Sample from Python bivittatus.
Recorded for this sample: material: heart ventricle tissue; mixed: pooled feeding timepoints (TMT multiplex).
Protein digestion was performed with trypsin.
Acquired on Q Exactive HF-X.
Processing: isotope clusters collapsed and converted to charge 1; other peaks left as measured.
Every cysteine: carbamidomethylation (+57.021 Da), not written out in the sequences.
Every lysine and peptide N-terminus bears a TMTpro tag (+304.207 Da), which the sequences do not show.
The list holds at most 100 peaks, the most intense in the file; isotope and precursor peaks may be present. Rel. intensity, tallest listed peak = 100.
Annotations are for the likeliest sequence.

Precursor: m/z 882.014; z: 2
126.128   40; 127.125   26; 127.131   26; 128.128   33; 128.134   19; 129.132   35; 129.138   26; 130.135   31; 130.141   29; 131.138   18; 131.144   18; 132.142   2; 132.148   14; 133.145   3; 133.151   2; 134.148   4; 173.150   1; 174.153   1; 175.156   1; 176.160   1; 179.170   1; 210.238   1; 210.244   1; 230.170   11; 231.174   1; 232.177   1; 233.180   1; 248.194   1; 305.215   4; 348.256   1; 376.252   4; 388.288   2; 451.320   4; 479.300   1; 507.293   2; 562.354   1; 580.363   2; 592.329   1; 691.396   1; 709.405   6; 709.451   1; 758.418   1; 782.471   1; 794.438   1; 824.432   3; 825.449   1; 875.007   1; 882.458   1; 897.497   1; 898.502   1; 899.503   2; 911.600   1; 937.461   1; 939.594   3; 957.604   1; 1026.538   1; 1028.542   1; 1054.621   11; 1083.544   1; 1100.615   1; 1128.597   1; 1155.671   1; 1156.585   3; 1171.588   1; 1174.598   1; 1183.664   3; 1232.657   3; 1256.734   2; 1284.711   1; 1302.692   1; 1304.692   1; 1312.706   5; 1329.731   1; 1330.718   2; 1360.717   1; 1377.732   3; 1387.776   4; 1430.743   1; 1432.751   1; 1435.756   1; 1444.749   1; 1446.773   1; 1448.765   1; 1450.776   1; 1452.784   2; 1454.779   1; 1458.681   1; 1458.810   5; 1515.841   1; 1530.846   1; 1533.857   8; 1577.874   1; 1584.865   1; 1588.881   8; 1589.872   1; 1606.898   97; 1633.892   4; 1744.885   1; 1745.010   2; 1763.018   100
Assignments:
m/z 126.13: tag reporter
m/z 127.13: tag reporter
m/z 127.13: tag reporter
m/z 128.13: tag reporter
m/z 128.13: tag reporter
m/z 129.13: tag reporter
m/z 129.14: tag reporter
m/z 130.14: tag reporter
m/z 130.14: tag reporter
m/z 131.14: tag reporter
m/z 131.14: tag reporter
m/z 132.14: tag reporter
m/z 132.15: tag reporter
m/z 133.15: tag reporter
m/z 133.15: tag reporter
m/z 134.15: tag reporter
m/z 305.22: whole tag
m/z 348.26: a1
m/z 376.25: b1
m/z 451.32: y1
m/z 479.30: a2
m/z 507.29: b2
m/z 562.35: y2-H2O
m/z 580.36: y2
m/z 691.40: y3-H2O
m/z 709.41: y3
m/z 824.43: y4
m/z 911.60: a3
m/z 939.59: b3
m/z 1054.62: b4
m/z 1155.67: a5
m/z 1183.66: b5
m/z 1256.73: y5
m/z 1284.71: a6
m/z 1312.71: b6
m/z 1387.78: y6
m/z 1763.02: precursor
Peptide call: AMKDEEK (prob. 99%)
Modified residues: only the fixed ones; Calculated mass: 1762.0117 Da; Share of listed intensity explained: 72%; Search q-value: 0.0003